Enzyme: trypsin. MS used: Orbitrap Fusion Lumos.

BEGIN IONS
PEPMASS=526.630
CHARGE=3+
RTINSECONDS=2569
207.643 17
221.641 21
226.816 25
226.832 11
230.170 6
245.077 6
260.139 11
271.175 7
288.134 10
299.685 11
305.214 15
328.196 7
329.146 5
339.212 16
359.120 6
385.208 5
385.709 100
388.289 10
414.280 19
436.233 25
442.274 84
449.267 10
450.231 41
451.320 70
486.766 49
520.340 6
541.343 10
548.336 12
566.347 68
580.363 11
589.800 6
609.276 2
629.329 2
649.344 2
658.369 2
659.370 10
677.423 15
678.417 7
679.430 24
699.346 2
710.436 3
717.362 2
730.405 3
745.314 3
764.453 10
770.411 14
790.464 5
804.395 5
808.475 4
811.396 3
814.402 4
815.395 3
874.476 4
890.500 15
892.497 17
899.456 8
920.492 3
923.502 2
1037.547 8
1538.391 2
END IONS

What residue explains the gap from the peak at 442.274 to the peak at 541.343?
That is a gap of 99.069, so it matches valine (V) (residue mass 99.068).

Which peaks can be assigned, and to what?
451.32 y1+
566.35 y2+
679.43 y3+
808.48 y4+
923.50 y5+
1037.55 y7+
442.27 b1+
221.64 b1++
541.34 b2+
271.18 b2++
299.69 b3++
328.20 b4++
770.41 b5+
385.71 b5++
899.46 b6+
450.23 b6++
548.34 y2-H2O+
790.46 y4-H2O+
414.28 a1+
245.08 internal DE
329.15 internal VGGD
359.12 internal GGDE
305.21 intact tag

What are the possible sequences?
[TMTpro]-HVGGDELDK[TMTpro]
Match probability: 99%
Next best: -

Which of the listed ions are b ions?
b1, b2, b3, b4, b5 and b6.

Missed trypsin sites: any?
No missed cleavages.

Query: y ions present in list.
y1, y2, y3, y4, y5 and y7.